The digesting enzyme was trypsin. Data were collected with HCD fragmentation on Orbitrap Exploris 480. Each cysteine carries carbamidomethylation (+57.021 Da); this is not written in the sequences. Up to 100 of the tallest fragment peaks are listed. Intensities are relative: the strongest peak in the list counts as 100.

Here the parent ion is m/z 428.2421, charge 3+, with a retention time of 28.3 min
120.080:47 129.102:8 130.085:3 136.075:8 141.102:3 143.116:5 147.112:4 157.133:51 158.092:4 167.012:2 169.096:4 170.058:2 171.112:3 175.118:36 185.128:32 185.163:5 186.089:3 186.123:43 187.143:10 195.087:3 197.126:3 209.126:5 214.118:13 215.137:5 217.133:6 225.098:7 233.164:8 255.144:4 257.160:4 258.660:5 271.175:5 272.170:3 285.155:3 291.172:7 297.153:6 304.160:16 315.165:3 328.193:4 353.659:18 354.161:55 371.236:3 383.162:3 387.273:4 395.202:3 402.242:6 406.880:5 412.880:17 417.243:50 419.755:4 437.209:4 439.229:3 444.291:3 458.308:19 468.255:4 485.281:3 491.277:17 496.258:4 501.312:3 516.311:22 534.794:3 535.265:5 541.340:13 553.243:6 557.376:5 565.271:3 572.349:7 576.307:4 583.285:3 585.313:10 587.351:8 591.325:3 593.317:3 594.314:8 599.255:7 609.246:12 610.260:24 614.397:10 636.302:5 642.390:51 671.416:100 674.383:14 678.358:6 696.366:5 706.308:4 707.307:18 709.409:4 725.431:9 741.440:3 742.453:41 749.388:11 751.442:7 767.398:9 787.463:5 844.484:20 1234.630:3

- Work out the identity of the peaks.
  175.12: y1+ +R
304.16: y2+ +E
417.24: y3+ +I
209.13: y3++
516.31: y4+ +V
258.66: y4++
587.35: y5+ +A
674.38: y6+ +S
787.46: y7+ +L
844.48: y8+ +G
491.28: y9++ +H
534.79: y10++ +S
585.31: y11++ +T
215.14: b2+ +LT
439.23: b4+ +SH
496.26: b5+ +G
696.37: b7+ +LS
767.40: b8+ +A
158.09: y1-NH3+
576.31: y11-H2O++
197.13: b2-H2O+
591.33: b6-H2O+
678.36: b7-H2O+
749.39: b8-H2O+
187.14: a2+
468.26: a5+
383.16: internal TSHG
395.20: internal SHGL

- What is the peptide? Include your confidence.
  LTSHGLSAVIER
Conf.: high
Lower-ranked matches: n/a

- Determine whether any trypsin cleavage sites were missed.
  The peptide contains none.